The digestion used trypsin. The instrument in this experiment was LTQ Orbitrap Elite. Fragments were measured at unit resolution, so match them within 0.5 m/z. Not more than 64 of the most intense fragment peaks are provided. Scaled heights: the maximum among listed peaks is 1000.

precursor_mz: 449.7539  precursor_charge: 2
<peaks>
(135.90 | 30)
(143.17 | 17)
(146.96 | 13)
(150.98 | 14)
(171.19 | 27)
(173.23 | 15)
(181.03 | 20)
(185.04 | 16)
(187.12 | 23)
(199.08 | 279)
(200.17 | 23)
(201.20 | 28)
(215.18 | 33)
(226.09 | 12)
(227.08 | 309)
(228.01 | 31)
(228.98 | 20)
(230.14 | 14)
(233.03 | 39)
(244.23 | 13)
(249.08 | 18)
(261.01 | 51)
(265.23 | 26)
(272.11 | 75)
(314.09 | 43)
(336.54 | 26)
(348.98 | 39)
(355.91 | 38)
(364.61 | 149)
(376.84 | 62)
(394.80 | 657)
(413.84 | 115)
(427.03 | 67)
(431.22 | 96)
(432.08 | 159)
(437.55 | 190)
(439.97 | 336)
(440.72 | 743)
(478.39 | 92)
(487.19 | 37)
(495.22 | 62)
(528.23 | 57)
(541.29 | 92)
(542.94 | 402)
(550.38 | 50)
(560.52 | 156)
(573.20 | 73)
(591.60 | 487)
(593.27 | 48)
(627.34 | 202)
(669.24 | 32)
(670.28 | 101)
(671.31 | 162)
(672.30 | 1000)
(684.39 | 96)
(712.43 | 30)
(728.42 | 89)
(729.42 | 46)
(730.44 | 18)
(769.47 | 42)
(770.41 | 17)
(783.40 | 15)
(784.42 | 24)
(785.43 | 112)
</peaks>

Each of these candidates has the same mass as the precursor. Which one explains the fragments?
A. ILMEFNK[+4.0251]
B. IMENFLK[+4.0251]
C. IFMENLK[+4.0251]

ILMEFNK[+4.0251], choice A.

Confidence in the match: 0.98
Assignments:
a2	199.08
b2	227.08
y2	265.23
precursor-H2O²⁺	440.72
b4	487.19
y4	541.29
y5	672.30
y6	785.43